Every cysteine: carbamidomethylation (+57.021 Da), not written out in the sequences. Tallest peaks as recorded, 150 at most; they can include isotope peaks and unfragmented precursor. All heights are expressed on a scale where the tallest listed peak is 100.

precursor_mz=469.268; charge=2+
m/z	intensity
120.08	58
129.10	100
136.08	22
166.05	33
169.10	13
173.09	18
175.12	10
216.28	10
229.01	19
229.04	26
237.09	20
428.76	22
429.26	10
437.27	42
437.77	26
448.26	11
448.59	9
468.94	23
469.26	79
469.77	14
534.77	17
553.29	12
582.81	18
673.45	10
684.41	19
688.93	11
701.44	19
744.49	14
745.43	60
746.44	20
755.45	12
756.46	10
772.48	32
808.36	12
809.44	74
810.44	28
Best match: KGFRLVAM[+15.9949]
How sure: 90%
Elemental formula: C42H72N12O10S
Calculated monoisotopic mass: 936.5215 Da
Intensity explained: 54%
Bond coverage: 3 of 7
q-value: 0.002
Order not shown by the fragments: G2-V6
Annotation:
y1: 166.05
y2: 237.09
y7: 809.44
b6: 701.44
b7: 772.48
y2-64: 173.09
y7-64: 745.43
b2-17: 169.10
b6-17: 684.41
b7-17: 755.45
a6: 673.45
a7: 744.49
prec-64(2+): 437.27
Imm-F: 120.08
prec-64(2+)+i: 437.77
y7-64+i: 746.44
b7-17+i: 756.46
y7+i: 810.44

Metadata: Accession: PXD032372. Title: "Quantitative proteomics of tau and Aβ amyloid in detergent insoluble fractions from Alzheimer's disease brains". Organism(s): Homo sapiens. For digestion, Lys-N was used. Acquisition details: instrument Orbitrap Eclipse, fragmentation HCD.